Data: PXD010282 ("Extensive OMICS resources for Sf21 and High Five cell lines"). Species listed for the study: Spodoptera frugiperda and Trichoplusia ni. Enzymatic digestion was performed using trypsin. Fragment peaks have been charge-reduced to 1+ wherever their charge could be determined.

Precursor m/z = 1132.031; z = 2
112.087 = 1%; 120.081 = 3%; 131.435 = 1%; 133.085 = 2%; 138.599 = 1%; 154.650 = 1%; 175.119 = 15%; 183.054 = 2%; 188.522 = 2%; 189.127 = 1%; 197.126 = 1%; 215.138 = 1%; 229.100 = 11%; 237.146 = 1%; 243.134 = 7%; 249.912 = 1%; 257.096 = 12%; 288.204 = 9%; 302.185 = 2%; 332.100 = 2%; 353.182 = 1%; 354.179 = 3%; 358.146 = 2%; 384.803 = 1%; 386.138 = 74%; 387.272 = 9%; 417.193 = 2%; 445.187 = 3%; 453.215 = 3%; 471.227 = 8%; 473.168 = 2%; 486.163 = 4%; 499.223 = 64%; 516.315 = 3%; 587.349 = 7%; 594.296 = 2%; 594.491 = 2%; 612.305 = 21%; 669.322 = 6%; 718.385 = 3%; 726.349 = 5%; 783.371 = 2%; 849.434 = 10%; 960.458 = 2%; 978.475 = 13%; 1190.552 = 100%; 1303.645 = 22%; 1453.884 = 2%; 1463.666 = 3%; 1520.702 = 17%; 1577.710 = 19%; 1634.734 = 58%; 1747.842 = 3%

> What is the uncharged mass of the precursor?
2262.047 Da [(m/z − 1.00728) × 2].

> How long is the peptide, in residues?
Residues: 20.

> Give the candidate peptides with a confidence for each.
C[Carbamidomethyl]IELLGGGC[Carbamidomethyl]LPDEMMAEVLR (very high, 99%)

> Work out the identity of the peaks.
112.087,immonium R-NH3
175.119,y1
215.138,IE-CO internal
243.134,IE internal
288.204,y2
332.100,GGGC[Carbamidomethyl] internal
387.272,y3
473.168,PDEM internal
516.315,y4
587.349,y5
718.385,y6
849.434,y7
960.458,y8-H2O
978.475,y8
1190.552,y10
1303.645,y11
1463.666,y12
1520.702,y13
1577.710,y14
1634.734,y15

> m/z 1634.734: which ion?
For m/z 1634.734, the assignment is y15: the last 15 residues (GGGCLPDEMMAEVLR), charge 1+.

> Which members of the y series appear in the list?
y1, y2, y3, y4, y5, y6, y7, y8, y10, y11, y12, y13, y14 and y15.

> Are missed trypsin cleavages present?
Missed cleavages: none.